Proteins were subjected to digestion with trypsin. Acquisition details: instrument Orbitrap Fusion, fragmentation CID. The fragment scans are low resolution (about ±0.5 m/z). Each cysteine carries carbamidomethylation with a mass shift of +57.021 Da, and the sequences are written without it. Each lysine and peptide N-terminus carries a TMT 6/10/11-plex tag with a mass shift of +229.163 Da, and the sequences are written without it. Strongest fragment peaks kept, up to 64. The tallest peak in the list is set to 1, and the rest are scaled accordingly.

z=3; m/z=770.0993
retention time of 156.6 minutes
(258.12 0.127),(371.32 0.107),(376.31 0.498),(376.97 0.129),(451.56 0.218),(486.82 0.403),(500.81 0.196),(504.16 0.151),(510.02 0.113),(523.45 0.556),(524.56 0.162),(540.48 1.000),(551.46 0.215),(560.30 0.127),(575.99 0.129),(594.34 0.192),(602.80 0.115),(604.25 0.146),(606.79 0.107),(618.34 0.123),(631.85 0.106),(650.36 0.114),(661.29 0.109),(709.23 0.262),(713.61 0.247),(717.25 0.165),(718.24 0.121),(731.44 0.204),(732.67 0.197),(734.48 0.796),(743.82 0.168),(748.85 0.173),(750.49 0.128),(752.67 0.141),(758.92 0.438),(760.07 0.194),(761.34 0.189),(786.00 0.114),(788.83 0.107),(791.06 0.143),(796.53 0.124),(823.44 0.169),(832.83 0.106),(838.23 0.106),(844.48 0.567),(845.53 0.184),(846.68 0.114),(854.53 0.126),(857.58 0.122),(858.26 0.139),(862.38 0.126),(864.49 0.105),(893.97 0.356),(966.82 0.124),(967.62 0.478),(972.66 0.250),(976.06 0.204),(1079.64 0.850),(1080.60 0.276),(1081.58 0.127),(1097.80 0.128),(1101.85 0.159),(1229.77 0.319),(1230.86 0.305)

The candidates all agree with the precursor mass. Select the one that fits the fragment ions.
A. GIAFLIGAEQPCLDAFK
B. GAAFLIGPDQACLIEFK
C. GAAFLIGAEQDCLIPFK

The answer is A, GIAFLIGAEQPCLDAFK. b and y ion matches: 14 for A, 4 for B and 6 for C.

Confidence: 0.99
Labelled peaks:
376.31 → y1
486.82 → b8++
523.45 → y2
524.56 → y2 isotope
540.48 → y7++
551.46 → b9++
594.34 → y3
604.25 → y8++
618.34 → b4
731.44 → b5
743.82 → b12++
844.48 → b6
845.53 → b6 isotope
858.26 → b14++
893.97 → b15++
972.66 → b8
1079.64 → y7
1080.60 → y7 isotope
1101.85 → b9
1229.77 → b10
1230.86 → b10 isotope